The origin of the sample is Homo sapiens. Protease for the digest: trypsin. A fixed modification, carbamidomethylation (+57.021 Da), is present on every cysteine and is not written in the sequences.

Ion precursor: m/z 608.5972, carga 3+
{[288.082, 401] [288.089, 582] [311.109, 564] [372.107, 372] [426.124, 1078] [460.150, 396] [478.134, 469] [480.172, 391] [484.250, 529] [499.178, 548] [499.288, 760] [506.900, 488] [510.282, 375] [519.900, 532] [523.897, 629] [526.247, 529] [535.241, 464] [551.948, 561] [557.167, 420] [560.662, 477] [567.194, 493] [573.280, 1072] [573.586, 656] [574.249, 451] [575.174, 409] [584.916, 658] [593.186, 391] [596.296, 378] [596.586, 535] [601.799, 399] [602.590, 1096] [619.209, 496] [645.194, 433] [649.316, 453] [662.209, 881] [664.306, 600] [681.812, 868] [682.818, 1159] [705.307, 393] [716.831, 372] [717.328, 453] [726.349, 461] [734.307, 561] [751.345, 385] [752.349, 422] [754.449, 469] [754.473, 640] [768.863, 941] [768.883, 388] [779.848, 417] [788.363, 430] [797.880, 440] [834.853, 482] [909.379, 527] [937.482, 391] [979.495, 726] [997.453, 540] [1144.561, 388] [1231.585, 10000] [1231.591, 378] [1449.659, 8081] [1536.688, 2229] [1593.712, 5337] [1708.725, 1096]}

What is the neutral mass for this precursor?
1822.770 Da, obtained as 3 × (m/z − 1.00728).

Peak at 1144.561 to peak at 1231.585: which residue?
A gap of 87.024 fits serine (S), residue mass 87.032.

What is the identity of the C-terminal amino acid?
Lysine (K).

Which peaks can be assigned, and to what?
499.288 [y5], 754.449 [y7], 1144.561 [y9], 1231.585 [y10], 681.812 [y11²⁺], 1449.659 [y12], 1536.688 [y13], 1593.712 [y14], 1708.725 [y15], 288.082 [b3], 593.186 [b6], 788.363 [y14-H2O²⁺], 575.174 [b6-H2O], 662.209 [b7-H2O], 602.590 [p-H2O³⁺], 478.134 [internal SFY(ph)]

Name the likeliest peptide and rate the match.
DDGSSMSFY(ph)VRPSPAK
Conf.: 99%

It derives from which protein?
Telomeric repeat-binding factor 2-interacting protein 1 (TERF2IP, Q9NYB0), residues 24 to 39.

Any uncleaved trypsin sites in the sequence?
Missed cleavages: none.